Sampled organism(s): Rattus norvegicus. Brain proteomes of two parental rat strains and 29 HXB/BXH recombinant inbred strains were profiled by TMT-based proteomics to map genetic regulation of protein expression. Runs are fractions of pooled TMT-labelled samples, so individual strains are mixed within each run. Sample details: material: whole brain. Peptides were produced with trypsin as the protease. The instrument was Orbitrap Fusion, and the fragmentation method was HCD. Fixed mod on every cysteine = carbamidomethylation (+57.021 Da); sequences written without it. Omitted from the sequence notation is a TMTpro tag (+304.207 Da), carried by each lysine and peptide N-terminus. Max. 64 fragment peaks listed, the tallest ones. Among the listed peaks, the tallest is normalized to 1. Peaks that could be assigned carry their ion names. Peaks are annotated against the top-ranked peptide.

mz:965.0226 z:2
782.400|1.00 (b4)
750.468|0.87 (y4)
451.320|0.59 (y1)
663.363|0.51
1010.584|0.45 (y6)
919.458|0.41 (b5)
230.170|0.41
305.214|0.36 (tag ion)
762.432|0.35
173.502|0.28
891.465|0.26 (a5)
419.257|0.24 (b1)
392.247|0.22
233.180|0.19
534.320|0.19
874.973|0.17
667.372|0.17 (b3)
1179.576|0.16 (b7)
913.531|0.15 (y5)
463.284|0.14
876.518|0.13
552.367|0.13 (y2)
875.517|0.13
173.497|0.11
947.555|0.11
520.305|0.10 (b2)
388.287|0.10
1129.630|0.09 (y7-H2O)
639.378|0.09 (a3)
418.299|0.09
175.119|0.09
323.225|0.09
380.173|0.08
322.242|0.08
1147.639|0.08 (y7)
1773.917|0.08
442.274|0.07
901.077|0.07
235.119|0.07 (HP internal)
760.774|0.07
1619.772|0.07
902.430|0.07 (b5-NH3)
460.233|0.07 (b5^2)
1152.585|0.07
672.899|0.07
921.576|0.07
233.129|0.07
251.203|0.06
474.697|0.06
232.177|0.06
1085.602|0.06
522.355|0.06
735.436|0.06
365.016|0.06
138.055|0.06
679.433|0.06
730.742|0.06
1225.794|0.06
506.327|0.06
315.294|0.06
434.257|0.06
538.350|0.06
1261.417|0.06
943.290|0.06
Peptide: NTFDHPYPTTK - near certain
Formula: C76[13C]14H135N17[15N]4O25
Calculated mass: 1928.0289 Da
Precursor mass error: +0.9 ppm
Taxon: Rattus norvegicus
Order taken from the database: P8-T9